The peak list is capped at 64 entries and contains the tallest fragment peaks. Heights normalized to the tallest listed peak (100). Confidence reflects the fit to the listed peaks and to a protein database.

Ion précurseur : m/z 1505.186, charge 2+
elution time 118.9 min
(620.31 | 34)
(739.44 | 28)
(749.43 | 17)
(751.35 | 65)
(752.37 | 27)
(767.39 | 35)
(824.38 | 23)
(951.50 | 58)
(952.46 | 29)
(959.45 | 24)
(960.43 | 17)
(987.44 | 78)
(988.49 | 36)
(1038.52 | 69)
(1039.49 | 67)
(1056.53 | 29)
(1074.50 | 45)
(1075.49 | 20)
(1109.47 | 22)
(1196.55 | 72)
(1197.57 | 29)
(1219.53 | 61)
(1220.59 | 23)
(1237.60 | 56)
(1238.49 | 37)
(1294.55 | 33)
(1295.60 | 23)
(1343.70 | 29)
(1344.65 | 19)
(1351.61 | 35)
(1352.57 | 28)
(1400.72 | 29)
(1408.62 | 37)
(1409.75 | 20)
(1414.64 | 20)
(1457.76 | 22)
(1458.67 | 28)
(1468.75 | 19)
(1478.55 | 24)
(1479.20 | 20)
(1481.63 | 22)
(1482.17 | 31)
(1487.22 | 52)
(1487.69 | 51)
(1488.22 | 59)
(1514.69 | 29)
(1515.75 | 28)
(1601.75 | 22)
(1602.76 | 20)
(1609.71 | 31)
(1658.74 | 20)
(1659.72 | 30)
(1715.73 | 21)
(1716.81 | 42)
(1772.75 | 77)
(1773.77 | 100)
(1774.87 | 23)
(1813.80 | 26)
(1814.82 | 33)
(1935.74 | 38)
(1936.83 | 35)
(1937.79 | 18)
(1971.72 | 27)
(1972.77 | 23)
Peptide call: (+304.21)-GGGGSFGYSYGGGSGGGFSASSLGGGFGGGSR
Chance of being right: 99%
Modified residues: an iTRAQ 8-plex tag on the N-terminus; Formula: C122[13C]7H185N38[15N]O45; Monoisotopic mass: 3008.3592 Da; Intensity explained: 77%; Bonds covered: 18 of 31; Protein: Keratin, type I cytoskeletal 9 (KRT9, P35527); Protein's organism: Homo sapiens; Observed mass: 3008.357 Da
Ions assigned: 620.31 is b5, 739.44 is a6, 749.43 is b6-H2O, 751.35 is y9, 752.37 is y9 M+1, 767.39 is b6, 824.38 is b7, 951.50 is y11, 952.46 is y11 M+1, 959.45 is a8, 987.44 is b8, 988.49 is b8 M+1, 1038.52 is y12, 1056.53 is b9-H2O, 1074.50 is b9, 1075.49 is b9 M+1, 1109.47 is y13, 1196.55 is y14, 1197.57 is y14 M+1, 1219.53 is b10-H2O, 1220.59 is b10-H2O M+1, 1237.60 is b10, 1238.49 is b10 M+1, 1294.55 is b11, 1295.60 is b11 M+1, 1343.70 is y15, 1344.65 is y15 M+1, 1351.61 is b12, 1352.57 is b12 M+1, 1400.72 is y16, 1408.62 is b13, 1409.75 is b13 M+1, 1457.76 is y17, 1514.69 is y18, 1515.75 is y18 M+1, 1601.75 is y19, 1602.76 is y19 M+1, 1609.71 is b16, 1658.74 is y20, 1715.73 is y21, 1772.75 is y22, 1773.77 is y22 M+1, 1813.80 is b18, 1814.82 is b18 M+1, 1935.74 is y23, 1936.83 is y23 M+1, 1971.72 is b20, 1972.77 is b20 M+1

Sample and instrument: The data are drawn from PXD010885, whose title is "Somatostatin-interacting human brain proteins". Source species: Homo sapiens. Sample details: material: brain frontal lobe extract; clinical group: non-dementia postmortem; extract: streptavidin affinity capture eluate with biotinylated somatostatin peptide baits; mixed baits: SST28, SST14, SST14Δ7–10 control. The proteins underwent trypsin digestion. Acquired on Orbitrap Fusion ETD with CID. Low-resolution MS/MS; allow 0.5 m/z on fragment masses.